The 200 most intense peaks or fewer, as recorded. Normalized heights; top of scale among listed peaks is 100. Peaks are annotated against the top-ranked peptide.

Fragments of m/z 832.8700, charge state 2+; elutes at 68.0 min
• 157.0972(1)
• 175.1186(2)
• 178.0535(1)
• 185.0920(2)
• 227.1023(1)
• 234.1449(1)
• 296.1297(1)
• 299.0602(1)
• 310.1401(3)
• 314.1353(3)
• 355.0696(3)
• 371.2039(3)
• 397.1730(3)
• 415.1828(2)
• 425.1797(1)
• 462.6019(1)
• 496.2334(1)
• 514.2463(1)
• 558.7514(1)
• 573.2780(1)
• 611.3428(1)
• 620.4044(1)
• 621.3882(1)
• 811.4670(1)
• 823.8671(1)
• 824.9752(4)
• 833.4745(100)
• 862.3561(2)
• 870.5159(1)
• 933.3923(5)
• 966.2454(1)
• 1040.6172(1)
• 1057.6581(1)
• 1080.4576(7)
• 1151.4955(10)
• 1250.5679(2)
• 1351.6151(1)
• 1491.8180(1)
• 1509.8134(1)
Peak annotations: 157.10 [a2], 185.09 [b2], 227.10 [PE internal], 234.14 [y2], 314.14 [b3], 371.20 [y3], 397.17 [b4-H2O], 415.18 [b4], 514.25 [b5], 573.28 [y5], 823.87 [parent-H2O^2], 862.36 [y7], 933.39 [y8], 1080.46 [y9], 1151.50 [y10], 1250.57 [y11], 1351.62 [y12]
Suggested sequence: SPETVAFAC[Carbamidomethyl]EAMHSK (0.99)
PTMs: carbamidomethylation on C9
Molecular formula: C70H109N19O24S2
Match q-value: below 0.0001
Order not shown by the fragments: S1-P2, C9-E10, A11-M12, S14-K15

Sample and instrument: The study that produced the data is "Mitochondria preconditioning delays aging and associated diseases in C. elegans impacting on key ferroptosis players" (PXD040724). The sample under study is from Caenorhabditis elegans. The sample: material: whole worms; extract: tryptic digest of worm lysate. The protease used was trypsin. Spectra were acquired on Q Exactive.